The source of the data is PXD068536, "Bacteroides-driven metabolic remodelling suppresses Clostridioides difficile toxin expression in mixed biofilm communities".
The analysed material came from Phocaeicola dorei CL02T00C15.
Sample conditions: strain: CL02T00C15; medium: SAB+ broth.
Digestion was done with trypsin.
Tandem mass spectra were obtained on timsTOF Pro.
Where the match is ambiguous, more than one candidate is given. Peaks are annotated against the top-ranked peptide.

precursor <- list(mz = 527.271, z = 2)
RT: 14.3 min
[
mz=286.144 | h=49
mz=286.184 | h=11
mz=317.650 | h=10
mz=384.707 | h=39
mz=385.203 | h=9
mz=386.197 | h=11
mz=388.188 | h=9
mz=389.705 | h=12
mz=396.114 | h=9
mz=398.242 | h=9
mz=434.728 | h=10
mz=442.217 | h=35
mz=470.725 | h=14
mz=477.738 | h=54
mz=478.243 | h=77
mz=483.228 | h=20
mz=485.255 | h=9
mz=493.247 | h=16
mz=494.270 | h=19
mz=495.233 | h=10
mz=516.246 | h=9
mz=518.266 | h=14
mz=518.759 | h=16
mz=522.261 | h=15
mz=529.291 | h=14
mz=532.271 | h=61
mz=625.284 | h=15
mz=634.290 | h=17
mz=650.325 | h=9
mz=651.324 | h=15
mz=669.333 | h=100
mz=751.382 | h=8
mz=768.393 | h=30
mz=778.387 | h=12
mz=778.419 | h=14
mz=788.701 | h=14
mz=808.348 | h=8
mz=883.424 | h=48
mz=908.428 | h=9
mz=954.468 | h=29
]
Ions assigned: 286.144 (b_3), 384.707 (y_6++), 385.203 (b_4), 386.197 (y_3-H2O), 442.217 (y_7++), 477.738 (y_8++), 494.270 (a_5), 518.266 (p-H2O++), 518.759 (p-NH3++), 522.261 (b_5), 532.271 (y_4), 650.325 (b_6), 651.324 (y_5-H2O), 669.333 (y_5), 751.382 (y_6-NH3), 768.393 (y_6), 778.387 (b_7), 883.424 (y_7), 954.468 (y_8)
Top candidate: VADVHQQEK
Est. probability: 99%
Modified residues: none | Chemical formula: C44H72N14O16 | Theoretical neutral mass: 1052.5251 Da | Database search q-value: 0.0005 | Precursor neutral mass: 1052.527 Da | Residues whose order the peaks leave open: E8-K9